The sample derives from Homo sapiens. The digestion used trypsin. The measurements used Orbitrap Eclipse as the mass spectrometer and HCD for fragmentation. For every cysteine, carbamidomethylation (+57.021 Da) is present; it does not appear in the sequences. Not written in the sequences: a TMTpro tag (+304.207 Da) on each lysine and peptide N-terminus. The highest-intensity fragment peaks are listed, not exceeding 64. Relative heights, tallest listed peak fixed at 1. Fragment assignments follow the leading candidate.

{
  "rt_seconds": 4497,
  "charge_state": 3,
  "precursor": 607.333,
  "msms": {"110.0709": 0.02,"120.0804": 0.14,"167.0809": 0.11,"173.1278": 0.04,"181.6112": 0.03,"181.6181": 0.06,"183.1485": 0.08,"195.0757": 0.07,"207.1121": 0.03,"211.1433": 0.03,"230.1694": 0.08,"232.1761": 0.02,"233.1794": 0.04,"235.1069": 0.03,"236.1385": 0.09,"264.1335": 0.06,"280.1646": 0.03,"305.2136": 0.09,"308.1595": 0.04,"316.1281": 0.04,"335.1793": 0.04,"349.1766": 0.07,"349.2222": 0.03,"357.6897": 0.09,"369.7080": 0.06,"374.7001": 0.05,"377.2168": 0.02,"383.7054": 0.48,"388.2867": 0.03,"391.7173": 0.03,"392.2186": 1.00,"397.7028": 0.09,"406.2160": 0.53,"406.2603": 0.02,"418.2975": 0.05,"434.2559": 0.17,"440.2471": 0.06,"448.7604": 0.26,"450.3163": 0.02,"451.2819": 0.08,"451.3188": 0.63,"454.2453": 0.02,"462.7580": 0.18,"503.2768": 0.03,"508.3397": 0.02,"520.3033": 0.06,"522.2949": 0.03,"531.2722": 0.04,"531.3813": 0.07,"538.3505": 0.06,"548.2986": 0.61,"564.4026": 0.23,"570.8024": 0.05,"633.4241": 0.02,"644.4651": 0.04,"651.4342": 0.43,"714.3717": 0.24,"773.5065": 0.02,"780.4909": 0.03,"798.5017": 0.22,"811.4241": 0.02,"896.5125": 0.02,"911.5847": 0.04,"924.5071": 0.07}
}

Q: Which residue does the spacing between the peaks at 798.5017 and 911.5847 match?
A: Difference 113.0830, in line with leucine or isoleucine (L/I) (residue mass 113.0841).

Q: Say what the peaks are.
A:
  120.0804 immonium F
  305.2136 whole tag
  406.2603 a1
  434.2559 b1
  451.3188 y1
  520.3033 a2
  531.2722 b2-NH3
  548.2986 b2
  564.4026 y2
  633.4241 y3-H2O
  651.4342 y3
  714.3717 b4-H3PO4
  780.4909 y4-H2O
  798.5017 y4
  811.4241 b5-H3PO4
  911.5847 y5
  924.5071 b6-H3PO4

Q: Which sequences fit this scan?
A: ENPS[Phospho]PLFSIK
Estimated confidence: 99%

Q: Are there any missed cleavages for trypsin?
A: Count: 0.